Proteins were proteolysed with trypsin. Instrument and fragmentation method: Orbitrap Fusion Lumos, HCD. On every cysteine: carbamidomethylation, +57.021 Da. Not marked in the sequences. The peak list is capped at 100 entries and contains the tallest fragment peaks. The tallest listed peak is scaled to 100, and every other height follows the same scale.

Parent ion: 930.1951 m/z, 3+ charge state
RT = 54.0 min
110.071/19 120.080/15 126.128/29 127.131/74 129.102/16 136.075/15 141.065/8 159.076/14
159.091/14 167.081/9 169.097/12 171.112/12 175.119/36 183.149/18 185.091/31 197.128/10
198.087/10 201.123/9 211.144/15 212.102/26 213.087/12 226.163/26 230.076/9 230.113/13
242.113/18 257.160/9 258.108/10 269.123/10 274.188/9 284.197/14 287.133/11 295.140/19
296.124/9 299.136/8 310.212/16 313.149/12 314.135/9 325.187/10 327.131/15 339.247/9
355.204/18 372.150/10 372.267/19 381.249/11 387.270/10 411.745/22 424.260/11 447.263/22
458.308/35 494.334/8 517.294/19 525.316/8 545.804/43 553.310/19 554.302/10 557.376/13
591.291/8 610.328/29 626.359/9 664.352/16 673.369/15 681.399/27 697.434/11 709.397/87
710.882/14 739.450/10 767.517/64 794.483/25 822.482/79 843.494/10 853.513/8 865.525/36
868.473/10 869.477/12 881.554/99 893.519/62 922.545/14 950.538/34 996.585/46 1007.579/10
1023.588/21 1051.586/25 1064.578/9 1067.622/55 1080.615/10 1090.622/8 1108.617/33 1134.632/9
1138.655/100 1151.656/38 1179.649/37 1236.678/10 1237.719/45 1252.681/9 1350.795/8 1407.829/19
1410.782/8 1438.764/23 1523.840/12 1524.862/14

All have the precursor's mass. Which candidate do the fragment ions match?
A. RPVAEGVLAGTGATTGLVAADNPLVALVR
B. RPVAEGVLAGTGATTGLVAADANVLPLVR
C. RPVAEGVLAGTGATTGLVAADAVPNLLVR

A fits best. Matched ions (b and y): 27 for A, 24 for B and 24 for C.

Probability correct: 99%
Labelled peaks:
175.119 y1+
274.188 y2+
387.270 y3+
458.308 y4+
557.376 y5+
767.517 y7+
881.554 y8+
996.585 y9+
1067.622 y10+
1138.655 y11+
1237.719 y12+
1350.795 y13+
1407.829 y14+
424.260 b4+
553.310 b5+
610.328 b6+
709.397 b7+
355.204 b7++
822.482 b8+
411.745 b8++
893.519 b9+
447.263 b9++
950.538 b10+
1051.586 b11+
1108.617 b12+
1179.649 b13+
1438.764 b16+
257.160 y2-NH3+
525.316 y10-H2O++
517.294 b11-H2O++
545.804 b12-H2O++
710.882 b16-H2O++
226.163 a2+
681.399 a7+
794.483 a8+
865.525 a9+
922.545 a10+
1023.588 a11+
1080.615 a12+
1151.656 a13+
141.065 internal GT-H2O
159.076 internal GT
171.112 internal VA
183.149 internal PL-CO
197.128 internal PV
211.144 internal PL
212.102 internal NP
230.076 internal DN
230.113 internal AGT
258.108 internal AEG
284.197 internal VLA
287.133 internal AGTG
310.212 internal PLV
325.187 internal NPL
327.131 internal DNP
372.150 internal AADN
381.249 internal PLVA
494.334 internal PLVAL